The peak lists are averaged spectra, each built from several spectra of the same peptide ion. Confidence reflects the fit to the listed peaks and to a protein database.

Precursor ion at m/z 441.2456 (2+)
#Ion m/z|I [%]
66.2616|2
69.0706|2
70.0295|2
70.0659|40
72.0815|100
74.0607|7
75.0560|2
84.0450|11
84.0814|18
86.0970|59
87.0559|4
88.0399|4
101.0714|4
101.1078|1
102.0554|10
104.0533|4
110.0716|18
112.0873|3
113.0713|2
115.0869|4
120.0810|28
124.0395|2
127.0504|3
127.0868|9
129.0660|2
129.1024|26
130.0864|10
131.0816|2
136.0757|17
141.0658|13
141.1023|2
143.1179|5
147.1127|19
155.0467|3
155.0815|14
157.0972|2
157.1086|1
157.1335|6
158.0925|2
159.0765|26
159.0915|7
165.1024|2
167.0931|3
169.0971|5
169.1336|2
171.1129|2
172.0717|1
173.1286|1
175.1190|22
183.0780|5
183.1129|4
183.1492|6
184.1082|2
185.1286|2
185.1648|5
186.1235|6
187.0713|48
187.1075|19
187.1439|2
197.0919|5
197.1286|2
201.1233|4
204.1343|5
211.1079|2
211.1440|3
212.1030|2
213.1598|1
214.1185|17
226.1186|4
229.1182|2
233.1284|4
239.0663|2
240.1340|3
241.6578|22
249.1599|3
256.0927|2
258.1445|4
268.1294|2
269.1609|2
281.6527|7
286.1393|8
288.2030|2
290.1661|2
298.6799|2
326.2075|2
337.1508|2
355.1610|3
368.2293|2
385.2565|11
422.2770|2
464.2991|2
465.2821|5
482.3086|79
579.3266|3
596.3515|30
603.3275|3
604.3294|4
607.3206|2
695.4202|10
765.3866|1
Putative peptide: GEVNPPLR
How sure: confident
PTMs: none
Chemical formula: C38H64N12O12
Calculated mass: 880.4767 Da
Matched intensity: 61%
Cleavages seen: 6 of 7
Protein: Glycerol-3-phosphate acyltransferase (plsB, P0A7A7)
Organism: Escherichia coli
Interpreted peaks: 70.07 [imm(P)]; 72.08 [imm(V)]; 84.05 [imm(E-H2O)]; 86.10 [imm(L/I)]; 87.06 [imm(N)]; 102.06 [imm(E)]; 112.09 [imm(R-NH3)]; 157.11 [y1-H2O]; 158.09 [y1-NH3]; 159.08 [a2]; 175.12 [y1]; 183.15 [internal PL-CO]; 184.11 [internal NP-CO]; 186.12 [internal VN-CO]; 187.07 [b2]; 201.12 [internal EV-CO]; 211.11 [internal EV-H2O]; 211.14 [internal PL]; 212.10 [internal NP]; 214.12 [internal VN]; 229.12 [internal EV]; 241.66 [y4++]; 258.14 [a3]; 268.13 [b3-H2O]; 286.14 [b3]; 288.20 [y2]; 290.17 [y5-NH3++]; 298.68 [y5++]; 368.23 [y3-NH3]; 385.26 [y3]; 464.30 [y4-H2O]; 465.28 [y4-NH3]; 482.31 [y4]; 579.33 [y5-NH3]; 596.35 [y5]; 695.42 [y6]

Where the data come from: The sample was taken from Escherichia coli. Fragmentation technique: HCD.